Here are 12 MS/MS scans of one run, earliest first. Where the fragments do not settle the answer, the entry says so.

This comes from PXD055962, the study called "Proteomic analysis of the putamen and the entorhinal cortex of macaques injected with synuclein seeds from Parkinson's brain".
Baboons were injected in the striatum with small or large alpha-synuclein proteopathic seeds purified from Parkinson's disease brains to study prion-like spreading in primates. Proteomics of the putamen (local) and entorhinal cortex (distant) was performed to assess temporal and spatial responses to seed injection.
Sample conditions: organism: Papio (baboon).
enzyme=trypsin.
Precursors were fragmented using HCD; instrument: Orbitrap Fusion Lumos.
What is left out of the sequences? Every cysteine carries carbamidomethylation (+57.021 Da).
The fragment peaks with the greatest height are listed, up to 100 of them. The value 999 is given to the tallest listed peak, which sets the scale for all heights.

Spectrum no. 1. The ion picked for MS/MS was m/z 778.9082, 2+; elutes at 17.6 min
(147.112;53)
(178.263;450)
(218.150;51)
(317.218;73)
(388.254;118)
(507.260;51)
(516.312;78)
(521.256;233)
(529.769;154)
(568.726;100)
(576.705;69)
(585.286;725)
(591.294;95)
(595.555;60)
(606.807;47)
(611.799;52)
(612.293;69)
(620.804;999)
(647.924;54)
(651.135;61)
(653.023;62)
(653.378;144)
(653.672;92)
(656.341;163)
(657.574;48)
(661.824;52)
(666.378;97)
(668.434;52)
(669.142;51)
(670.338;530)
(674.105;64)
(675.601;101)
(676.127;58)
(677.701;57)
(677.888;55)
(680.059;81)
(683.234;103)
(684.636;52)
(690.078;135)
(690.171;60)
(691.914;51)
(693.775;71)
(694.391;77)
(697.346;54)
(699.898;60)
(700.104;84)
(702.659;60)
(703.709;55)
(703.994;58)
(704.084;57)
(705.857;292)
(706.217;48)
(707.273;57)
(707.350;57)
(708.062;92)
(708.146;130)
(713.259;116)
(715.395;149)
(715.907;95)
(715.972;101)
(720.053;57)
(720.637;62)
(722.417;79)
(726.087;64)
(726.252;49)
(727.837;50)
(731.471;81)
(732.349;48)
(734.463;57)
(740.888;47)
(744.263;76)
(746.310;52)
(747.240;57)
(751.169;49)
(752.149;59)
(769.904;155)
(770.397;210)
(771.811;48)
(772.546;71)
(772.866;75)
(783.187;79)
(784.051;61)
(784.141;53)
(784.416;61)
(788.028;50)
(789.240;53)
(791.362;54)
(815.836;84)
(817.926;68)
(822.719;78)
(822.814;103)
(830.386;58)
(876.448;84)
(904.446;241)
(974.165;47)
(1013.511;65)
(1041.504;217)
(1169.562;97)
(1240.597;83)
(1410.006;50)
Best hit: RGSNTTSSLHQAVAK
How sure: secure
Alternatives: none found
Calculated mass: 1555.8067 Da
Precursor mass error: -3.1 ppm
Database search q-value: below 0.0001
Ions assigned: 147.112 y1, 218.150 y2, 317.218 y3, 388.254 y4, 516.312 y5, 653.378 y6, 791.362 b8, 904.446 b9, 1041.504 b10, 521.256 b10^2, 1169.562 b11, 585.286 b11^2, 1240.597 b12, 620.804 b12^2, 670.338 b13^2, 705.857 b14^2, 611.799 b12-H2O^2, 612.293 b12-NH3^2, 661.824 b13-NH3^2, 697.346 b14-NH3^2, 876.448 a9, 1013.511 a10, 769.904 p-H2O^2, 770.397 p-NH3^2

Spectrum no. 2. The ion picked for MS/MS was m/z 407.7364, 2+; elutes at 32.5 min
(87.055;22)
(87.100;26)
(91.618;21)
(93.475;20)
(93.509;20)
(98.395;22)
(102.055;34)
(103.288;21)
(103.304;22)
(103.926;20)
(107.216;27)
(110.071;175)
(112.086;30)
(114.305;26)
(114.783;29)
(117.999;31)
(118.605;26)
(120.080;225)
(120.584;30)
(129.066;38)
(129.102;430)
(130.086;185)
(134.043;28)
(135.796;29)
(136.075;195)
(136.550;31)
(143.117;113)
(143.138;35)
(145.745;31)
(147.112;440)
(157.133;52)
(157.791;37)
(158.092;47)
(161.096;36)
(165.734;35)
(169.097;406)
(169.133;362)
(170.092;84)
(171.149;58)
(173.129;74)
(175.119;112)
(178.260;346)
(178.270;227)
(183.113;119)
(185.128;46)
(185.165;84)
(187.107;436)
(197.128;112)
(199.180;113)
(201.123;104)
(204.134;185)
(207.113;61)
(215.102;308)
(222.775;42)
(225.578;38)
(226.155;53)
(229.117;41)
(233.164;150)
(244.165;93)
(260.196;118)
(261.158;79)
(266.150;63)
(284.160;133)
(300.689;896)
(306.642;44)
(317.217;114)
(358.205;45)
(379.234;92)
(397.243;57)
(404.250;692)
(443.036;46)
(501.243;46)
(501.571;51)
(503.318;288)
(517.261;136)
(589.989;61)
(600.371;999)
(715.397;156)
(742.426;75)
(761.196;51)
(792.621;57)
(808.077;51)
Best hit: VDPVSLGK
How sure: secure
Alternatives: none found
Calculated mass: 813.4596 Da
Precursor mass error: -1.7 ppm
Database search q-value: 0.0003
Ions assigned: 147.112 y1, 204.134 y2, 317.217 y3, 404.250 y4, 503.318 y5, 600.371 y6, 300.689 y6^2, 715.397 y7, 358.205 y7^2, 215.102 b2, 129.102 y1-H2O, 130.086 y1-NH3, 187.107 a2, 284.160 a3, 169.133 internal PV-CO, 173.129 internal SL-CO, 183.113 internal SL-H2O, 197.128 internal PV, 201.123 internal SL, 397.243 internal PVSL

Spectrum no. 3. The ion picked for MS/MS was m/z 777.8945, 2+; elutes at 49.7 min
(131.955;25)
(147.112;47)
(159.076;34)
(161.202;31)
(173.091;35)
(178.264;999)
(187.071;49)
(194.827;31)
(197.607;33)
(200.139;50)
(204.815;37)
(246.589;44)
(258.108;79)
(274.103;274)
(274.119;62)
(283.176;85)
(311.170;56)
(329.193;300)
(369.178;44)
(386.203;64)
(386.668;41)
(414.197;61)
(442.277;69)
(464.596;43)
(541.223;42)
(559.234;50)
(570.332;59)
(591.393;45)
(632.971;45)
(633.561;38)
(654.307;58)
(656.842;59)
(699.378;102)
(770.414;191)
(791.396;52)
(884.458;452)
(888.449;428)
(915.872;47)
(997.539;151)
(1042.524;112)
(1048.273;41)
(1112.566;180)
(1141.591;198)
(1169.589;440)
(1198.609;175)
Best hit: AEGVGPGVPGEVEMVK
How sure: probable
Alternatives: none found
Calculated mass: 1553.7759 Da
Precursor mass error: -1.0 ppm
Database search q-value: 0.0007
Ions assigned: 147.112 y1, 791.396 y7, 888.449 y8, 1141.591 y11, 1198.609 y12, 258.108 b3, 414.197 b5, 173.091 a2, 386.203 a5

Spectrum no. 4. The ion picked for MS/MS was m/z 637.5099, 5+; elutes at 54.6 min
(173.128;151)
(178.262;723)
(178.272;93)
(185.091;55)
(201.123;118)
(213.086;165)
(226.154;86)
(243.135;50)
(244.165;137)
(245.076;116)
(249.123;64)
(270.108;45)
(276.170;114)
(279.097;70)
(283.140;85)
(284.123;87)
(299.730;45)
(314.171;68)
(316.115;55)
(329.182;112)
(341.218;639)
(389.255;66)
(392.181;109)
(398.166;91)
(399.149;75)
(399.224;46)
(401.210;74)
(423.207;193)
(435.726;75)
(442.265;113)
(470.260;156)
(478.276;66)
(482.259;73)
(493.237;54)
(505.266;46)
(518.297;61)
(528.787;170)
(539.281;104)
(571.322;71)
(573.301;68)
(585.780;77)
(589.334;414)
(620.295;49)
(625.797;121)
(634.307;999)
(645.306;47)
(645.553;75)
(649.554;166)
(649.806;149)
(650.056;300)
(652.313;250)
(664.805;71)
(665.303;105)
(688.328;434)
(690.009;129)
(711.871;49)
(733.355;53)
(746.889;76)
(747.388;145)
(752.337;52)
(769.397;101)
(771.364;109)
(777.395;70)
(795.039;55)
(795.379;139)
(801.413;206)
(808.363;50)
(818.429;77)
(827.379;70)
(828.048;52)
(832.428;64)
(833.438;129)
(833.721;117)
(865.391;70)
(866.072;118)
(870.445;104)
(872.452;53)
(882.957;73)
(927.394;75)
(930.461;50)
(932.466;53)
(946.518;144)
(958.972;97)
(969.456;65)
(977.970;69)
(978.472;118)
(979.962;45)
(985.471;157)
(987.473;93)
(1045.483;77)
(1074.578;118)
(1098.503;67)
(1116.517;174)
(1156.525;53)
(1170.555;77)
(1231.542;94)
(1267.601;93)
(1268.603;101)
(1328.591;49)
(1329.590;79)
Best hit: FKLEAPDADELPKAEFDPGQDTYQHPPK
How sure: secure
Alternatives: none found
Calculated mass: 3182.5197 Da
Precursor mass error: -2.1 ppm
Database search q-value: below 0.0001
Ions assigned: 244.165 y2, 341.218 y3, 478.276 y4, 769.397 y6, 870.445 y7, 435.726 y7^2, 985.471 y8, 493.237 y8^2, 1170.555 y10, 585.780 y10^2, 1267.601 y11, 634.307 y11^2, 423.207 y11^3, 865.391 y15^2, 977.970 y17^2, 652.313 y17^3, 690.009 y18^3, 771.364 y20^3, 795.039 y21^3, 276.170 b2, 389.255 b3, 518.297 b4, 589.334 b5, 801.413 b7, 401.210 b7^2, 872.452 b8, 987.473 b9, 1116.517 b10, 958.972 b17^2, 226.154 y2-H2O, 625.797 y11-NH3^2, 571.322 b5-H2O, 1098.503 b10-H2O, 185.091 internal PD-CO, 213.086 internal PD, 243.135 internal LE, 245.076 internal DE, 270.108 internal DPG, 283.140 internal PGQ, 284.123 internal APD, 314.171 internal LEA, 316.115 internal ADE, 329.182 internal KAE, 398.166 internal DPGQ, 399.149 internal PDAD, 442.265 internal KLEA, 573.301 internal PKAEF, 688.328 internal PKAEFD, 795.379 y21^3 iso1, 978.472 y17^2 iso1, 1268.603 y11 iso1

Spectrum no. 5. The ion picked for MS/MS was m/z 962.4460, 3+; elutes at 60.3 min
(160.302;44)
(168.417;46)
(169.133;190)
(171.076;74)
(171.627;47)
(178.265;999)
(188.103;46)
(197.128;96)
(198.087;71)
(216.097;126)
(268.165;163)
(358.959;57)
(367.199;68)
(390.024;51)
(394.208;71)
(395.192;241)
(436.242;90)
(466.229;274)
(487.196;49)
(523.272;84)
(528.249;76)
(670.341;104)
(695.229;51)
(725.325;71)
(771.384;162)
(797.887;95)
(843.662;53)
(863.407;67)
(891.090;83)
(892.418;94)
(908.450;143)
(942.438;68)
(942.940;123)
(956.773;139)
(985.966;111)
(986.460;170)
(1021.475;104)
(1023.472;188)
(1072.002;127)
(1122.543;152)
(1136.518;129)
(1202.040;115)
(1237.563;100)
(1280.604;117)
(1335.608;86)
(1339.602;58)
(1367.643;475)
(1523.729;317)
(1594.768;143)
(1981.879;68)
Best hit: QSPVAMETASTGMAGVSSAVDHTFSTTSK
How sure: secure
Alternatives: none found
Calculated mass: 2884.3219 Da
Precursor mass error: -2.0 ppm
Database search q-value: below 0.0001
Ions assigned: 436.242 y4, 523.272 y5, 670.341 y6, 771.384 y7, 908.450 y8, 1023.472 y9, 1122.543 y10, 1280.604 y12, 1367.643 y13, 1523.729 y15, 1594.768 y16, 797.887 y16^2, 863.407 y17^2, 942.438 y19^2, 985.966 y20^2, 1021.475 y21^2, 1072.002 y22^2, 1136.518 y23^2, 1202.040 y24^2, 1237.563 y25^2, 1335.608 y27^2, 216.097 b2, 198.087 b2-H2O, 394.208 b4-H2O, 395.192 b4-NH3, 466.229 b5-NH3, 725.325 b7-H2O, 188.103 a2, 956.773 p-NH3^3, 169.133 internal PV-CO, 197.128 internal PV, 268.165 internal PVA, 528.249 internal PVAME, 942.940 y19^2 iso1, 986.460 y20^2 iso1

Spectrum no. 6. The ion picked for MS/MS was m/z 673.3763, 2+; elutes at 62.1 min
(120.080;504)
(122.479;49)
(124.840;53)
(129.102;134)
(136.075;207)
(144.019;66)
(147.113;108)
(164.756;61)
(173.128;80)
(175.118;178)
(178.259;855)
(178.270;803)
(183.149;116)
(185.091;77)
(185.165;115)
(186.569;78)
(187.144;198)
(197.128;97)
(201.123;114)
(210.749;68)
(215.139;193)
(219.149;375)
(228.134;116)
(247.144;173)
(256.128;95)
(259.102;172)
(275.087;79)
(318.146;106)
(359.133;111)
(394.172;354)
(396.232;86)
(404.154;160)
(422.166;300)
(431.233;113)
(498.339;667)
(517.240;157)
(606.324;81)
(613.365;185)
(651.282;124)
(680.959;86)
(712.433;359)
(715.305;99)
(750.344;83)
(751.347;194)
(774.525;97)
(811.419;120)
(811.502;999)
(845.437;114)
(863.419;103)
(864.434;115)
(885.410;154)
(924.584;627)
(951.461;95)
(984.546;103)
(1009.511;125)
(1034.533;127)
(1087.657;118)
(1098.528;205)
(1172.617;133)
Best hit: SGGGYIVVDPILR
How sure: secure
Alternatives: none found
Calculated mass: 1344.7402 Da
Precursor mass error: -1.6 ppm
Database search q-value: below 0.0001
Ions assigned: 175.118 y1, 498.339 y4, 613.365 y5, 712.433 y6, 811.502 y7, 924.584 y8, 1087.657 y9, 259.102 b4, 422.166 b5, 404.154 b5-H2O, 517.240 b6-H2O, 394.172 a5, 136.075 Y immonium

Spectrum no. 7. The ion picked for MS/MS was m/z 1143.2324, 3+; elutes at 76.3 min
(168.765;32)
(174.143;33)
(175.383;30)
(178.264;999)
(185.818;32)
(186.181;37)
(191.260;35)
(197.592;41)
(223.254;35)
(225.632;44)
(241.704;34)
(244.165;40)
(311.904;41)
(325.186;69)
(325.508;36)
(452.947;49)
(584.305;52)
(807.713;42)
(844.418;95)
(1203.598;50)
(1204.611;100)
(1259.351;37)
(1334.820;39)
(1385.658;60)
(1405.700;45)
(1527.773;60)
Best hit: QQLQSPFEGQEIPM[+15.9949]TGIPVQPVYPYPQDPK
How sure: uncertain
Alternatives: none found
Ions assigned: 244.165 y2, 584.305 y5, 844.418 y7, 1203.598 y10, 1527.773 y13, 1385.658 b12

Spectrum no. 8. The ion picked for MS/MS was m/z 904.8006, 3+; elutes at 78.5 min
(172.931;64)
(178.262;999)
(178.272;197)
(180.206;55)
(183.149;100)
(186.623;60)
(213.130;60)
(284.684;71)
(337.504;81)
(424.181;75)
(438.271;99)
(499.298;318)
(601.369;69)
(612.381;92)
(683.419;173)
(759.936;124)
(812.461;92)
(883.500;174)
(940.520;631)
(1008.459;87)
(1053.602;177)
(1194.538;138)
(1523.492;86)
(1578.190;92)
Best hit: AIVFETM[+15.9949]EAGEPTGPILGAEALPGGLR
How sure: probable
Alternatives: none found
Calculated mass: 2711.3840 Da
Precursor mass error: -1.5 ppm
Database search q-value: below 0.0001
Ions assigned: 499.298 y5, 612.381 y6, 683.419 y7, 812.461 y8, 883.500 y9, 940.520 y10, 1053.602 y11, 759.936 y16^2, 1008.459 b9, 1194.538 b11

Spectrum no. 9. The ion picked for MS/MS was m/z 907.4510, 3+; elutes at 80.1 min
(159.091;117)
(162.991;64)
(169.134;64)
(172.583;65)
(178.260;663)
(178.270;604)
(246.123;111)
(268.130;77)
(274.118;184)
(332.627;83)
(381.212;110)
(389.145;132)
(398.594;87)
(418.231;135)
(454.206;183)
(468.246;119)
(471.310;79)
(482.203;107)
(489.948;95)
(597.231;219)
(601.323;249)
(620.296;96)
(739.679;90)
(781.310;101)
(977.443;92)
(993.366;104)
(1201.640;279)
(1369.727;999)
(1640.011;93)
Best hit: [-17.0265]-QPSWDPSPVSSTVPAPSSLSAAAVSPSK
How sure: probable
Alternatives: none found
Calculated mass: 2719.3341 Da
Precursor mass error: -1.1 ppm
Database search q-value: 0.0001
Ions assigned: 418.231 y4, 1201.640 y13, 601.323 y13^2, 1369.727 y15, 482.203 b4, 597.231 b5, 781.310 b7, 977.443 b9, 268.130 a3, 454.206 a4, 246.123 internal SW-CO, 274.118 internal SW, 381.212 internal PSPV, 389.145 internal SWD, 468.246 internal PSPVS, 159.091 W immonium

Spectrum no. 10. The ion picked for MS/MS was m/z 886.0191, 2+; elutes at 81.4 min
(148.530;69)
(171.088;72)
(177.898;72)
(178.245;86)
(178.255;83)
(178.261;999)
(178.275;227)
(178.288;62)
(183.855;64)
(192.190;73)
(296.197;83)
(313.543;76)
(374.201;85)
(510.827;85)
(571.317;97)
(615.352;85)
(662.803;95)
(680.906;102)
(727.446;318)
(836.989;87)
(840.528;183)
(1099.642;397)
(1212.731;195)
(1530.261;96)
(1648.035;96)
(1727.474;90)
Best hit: LSLSSAISTALPLTQLR
How sure: probable
Alternatives: none found
Calculated mass: 1770.0251 Da
Precursor mass error: -0.8 ppm
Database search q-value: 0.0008
Ions assigned: 727.446 y6, 840.528 y7, 1099.642 y10, 1212.731 y11, 296.197 b3-H2O

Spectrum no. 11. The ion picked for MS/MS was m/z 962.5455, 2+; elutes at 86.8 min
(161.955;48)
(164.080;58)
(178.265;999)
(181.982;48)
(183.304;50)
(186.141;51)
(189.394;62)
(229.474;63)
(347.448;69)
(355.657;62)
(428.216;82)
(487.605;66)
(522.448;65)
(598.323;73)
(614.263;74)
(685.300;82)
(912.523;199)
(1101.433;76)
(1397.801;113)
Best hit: DIQAVATSLLPLTQANLR
How sure: uncertain
Alternatives: none found
Ions assigned: 912.523 y8, 1397.801 y13, 428.216 b4, 598.323 b6

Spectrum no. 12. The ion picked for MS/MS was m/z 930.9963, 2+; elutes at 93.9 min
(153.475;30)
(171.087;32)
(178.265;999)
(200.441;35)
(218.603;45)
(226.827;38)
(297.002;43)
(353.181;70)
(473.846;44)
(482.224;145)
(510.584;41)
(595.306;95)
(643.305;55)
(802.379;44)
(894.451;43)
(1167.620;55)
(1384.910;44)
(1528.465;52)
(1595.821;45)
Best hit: [-17.0265]-QIQELVEAIVLPM[+15.9949]NHK
How sure: probable
Alternatives: none found
Calculated mass: 1859.9815 Da
Precursor mass error: -1.9 ppm
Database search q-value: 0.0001
Ions assigned: 1167.620 y10, 353.181 b3, 482.224 b4, 595.306 b5, 894.451 b8